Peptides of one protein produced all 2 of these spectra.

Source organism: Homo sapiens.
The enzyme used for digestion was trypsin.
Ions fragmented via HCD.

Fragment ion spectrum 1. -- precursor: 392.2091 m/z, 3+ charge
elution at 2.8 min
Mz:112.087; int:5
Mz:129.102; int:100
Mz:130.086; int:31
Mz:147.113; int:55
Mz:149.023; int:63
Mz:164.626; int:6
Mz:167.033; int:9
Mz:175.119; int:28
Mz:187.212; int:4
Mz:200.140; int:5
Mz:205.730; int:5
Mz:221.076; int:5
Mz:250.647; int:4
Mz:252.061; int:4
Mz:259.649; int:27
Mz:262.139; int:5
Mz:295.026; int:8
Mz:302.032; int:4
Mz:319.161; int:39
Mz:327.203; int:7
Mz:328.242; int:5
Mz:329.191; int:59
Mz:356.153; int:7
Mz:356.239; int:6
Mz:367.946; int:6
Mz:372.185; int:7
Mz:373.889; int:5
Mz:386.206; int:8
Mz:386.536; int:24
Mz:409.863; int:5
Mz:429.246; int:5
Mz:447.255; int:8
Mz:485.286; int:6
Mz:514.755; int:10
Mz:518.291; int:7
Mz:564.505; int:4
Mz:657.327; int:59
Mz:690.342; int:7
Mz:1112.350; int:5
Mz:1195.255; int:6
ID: RKAEGDAKGDK
Match confidence: 0.99
Runners-up: none
Labelled peaks: 147.113 [y1], 262.139 [y2], 319.161 [y3], 447.255 [y4], 518.291 [y5], 259.649 [y5^2], 690.342 [y7], 356.239 [b3], 485.286 [b4], 657.327 [b6], 514.755 [b10^2], 129.102 [y1-H2O], 130.086 [y1-NH3], 429.246 [y4-H2O], 250.647 [y5-H2O^2], 328.242 [a3], 386.206 [prec-H2O^3], 386.536 [prec-NH3^3], 200.140 [internal KA], 372.185 [internal GDAK], 112.087 [R-NH3 immonium]

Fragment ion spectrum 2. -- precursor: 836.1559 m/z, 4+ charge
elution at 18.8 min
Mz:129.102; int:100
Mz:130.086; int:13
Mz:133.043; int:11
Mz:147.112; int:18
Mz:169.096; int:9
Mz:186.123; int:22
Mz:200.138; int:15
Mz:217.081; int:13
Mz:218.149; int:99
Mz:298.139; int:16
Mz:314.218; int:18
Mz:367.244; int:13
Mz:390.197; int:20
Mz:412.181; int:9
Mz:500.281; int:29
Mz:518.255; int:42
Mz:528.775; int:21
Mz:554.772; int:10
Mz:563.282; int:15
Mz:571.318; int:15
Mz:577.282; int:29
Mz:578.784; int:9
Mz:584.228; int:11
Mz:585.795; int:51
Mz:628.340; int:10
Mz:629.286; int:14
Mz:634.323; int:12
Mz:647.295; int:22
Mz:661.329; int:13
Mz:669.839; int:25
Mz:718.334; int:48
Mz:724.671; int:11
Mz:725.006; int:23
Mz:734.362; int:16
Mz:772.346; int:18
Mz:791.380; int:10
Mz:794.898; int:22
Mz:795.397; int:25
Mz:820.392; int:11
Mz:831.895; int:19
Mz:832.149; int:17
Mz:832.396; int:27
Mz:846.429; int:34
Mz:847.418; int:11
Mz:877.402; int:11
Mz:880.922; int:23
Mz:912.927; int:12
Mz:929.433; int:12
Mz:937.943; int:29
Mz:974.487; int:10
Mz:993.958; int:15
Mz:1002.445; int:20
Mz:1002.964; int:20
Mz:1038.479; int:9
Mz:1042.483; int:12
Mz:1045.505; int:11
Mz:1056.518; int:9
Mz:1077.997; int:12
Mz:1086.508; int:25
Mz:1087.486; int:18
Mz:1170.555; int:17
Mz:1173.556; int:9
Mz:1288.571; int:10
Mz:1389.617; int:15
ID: KGKADAGKEGNNPAENGDAKTDQAQKAEGAGDAK
Match confidence: 0.99
Runners-up: none
Labelled peaks: 147.112 [y1], 218.149 [y2], 390.197 [y4], 518.255 [y6], 647.295 [y7], 718.334 [y8], 846.429 [y9], 974.487 [y10], 794.898 [y16^2], 880.922 [y18^2], 937.943 [y19^2], 1086.508 [y22^2], 724.671 [y22^3], 186.123 [b2], 314.218 [b3], 500.281 [b5], 571.318 [b6], 628.340 [b7], 528.775 [b11^2], 585.795 [b12^2], 634.323 [b13^2], 669.839 [b14^2], 734.362 [b15^2], 791.380 [b16^2], 877.402 [b18^2], 912.927 [b19^2], 129.102 [y1-H2O], 130.086 [y1-NH3], 200.138 [y2-H2O], 629.286 [y7-H2O], 578.784 [y12-NH3^2], 929.433 [y19-NH3^2], 993.958 [y20-NH3^2], 1077.997 [y22-NH3^2], 169.096 [b2-NH3], 367.244 [b4-H2O], 577.282 [b12-NH3^2], 661.329 [b14-NH3^2], 831.895 [prec-NH3^4], 217.081 [internal TD], 298.139 [internal PAE], 412.181 [internal NPAE], 584.228 [internal PAENGD], 725.006 [y22^3+i], 795.397 [y16^2+i], 832.149 [prec-NH3^4+i], 832.396 [prec-NH3^4+2i]

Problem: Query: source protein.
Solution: Non-histone chromosomal protein HMG-17 (HMGN2, P05204).

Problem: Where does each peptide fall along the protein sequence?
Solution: RKAEGDAKGDK (4-14), KGKADAGKEGNNPAENGDAKTDQAQKAEGAGDAK (57-90).

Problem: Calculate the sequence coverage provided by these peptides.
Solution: A total of 45 of 90 residues (50%).